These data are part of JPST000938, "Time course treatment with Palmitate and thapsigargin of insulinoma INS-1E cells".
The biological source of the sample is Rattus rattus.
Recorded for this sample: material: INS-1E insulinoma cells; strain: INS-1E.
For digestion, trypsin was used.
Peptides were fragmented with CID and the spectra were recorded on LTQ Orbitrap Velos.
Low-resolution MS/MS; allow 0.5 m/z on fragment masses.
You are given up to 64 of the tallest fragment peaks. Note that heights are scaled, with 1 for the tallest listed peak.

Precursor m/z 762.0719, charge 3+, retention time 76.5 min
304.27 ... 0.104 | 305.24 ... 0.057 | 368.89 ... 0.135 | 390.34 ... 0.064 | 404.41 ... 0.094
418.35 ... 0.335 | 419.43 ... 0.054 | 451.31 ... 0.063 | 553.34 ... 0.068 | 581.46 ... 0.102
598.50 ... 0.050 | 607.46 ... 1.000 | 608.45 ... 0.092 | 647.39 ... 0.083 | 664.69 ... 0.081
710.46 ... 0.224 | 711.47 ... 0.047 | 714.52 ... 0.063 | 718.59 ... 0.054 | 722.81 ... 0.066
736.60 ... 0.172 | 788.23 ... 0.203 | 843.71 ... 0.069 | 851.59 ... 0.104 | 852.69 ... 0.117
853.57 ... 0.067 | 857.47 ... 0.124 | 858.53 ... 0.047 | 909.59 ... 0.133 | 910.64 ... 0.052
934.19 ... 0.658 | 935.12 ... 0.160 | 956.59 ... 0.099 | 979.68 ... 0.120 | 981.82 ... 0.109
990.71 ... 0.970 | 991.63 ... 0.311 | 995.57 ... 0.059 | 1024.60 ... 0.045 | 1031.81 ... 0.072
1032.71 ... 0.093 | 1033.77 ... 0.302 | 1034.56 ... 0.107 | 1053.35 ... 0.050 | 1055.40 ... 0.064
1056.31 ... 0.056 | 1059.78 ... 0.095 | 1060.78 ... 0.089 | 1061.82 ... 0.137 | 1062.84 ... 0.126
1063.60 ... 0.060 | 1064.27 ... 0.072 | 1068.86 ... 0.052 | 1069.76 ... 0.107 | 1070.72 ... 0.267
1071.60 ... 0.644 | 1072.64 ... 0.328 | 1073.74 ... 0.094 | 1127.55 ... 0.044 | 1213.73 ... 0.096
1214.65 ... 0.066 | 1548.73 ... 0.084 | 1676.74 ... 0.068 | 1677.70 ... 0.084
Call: [+304.2054]-LYEFVDSFQDEK[+304.2054]R (99%)
Mods: an iTRAQ 8-plex tag on the N-terminus and an iTRAQ 8-plex tag on K12
Precursor mass error: -2.5 ppm
Bond coverage: 10 of 12
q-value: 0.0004
Order not shown by the fragments: S7-F8, K12-R13
Ion assignments:
  607.46 y2
  934.19 y12²⁺
  1071.60 b6
  418.35 b1
  1072.64 b6+i
  710.46 b3
  788.23 y10²⁺
  736.60 y3
  368.89 y3²⁺
  857.47 b4
  979.68 y5
  852.69 y11²⁺
  851.59 y4
  304.27 y2²⁺
  581.46 b2
  956.59 b5
  1213.73 y7
  608.45 y2+i
  1548.73 b10
  1677.70 b11
  664.69 y8²⁺
  843.71 y11-H2O²⁺
  553.34 a2
  1214.65 y7+i
  390.34 a1
  714.52 y9²⁺
  718.59 y3-H2O
  419.43 b1+i
  598.50 y7-H2O²⁺
  858.53 b4+i
  711.47 b3+i